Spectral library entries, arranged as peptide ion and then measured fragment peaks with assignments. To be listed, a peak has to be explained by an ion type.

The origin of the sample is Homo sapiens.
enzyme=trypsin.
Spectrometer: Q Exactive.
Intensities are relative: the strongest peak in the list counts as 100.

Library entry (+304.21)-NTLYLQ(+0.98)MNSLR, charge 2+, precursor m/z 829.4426
104.05 21 imm. M
136.08 100 imm. Y
158.09 22 y(1)-NH3
175.12 85 y(1)
271.18 11 y(2)-NH3
288.20 14 y(2)
375.24 16 y(3)
419.25 54 b(1)
502.29 15 b(2)-H2O
520.30 21 b(2)
620.32 35 y(5)
633.39 28 b(3)
749.36 17 y(6)
796.45 26 b(4)
820.93 13 precursor-NH3++
862.45 21 y(7)
1025.51 32 y(8)
1038.57 13 b(6)
1138.59 20 y(9)
1239.64 31 y(10)
1352.67 29 b(9)-H2O
Estimated confidence: confident

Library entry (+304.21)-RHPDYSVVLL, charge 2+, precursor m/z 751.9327
110.07 45 imm. H
136.08 14 imm. Y
245.19 10 y(2)
461.31 13 b(1)
487.26 31 b(5)++
521.77 100 b(6)-H2O++
530.78 87 b(6)++
571.30 40 b(7)-H2O++
580.31 45 b(7)++
598.37 11 b(2)
629.84 17 b(8)++
810.45 13 b(4)
1060.55 5 b(6)
1131.62 9 a(7)
1159.62 7 b(7)
Estimated confidence: confident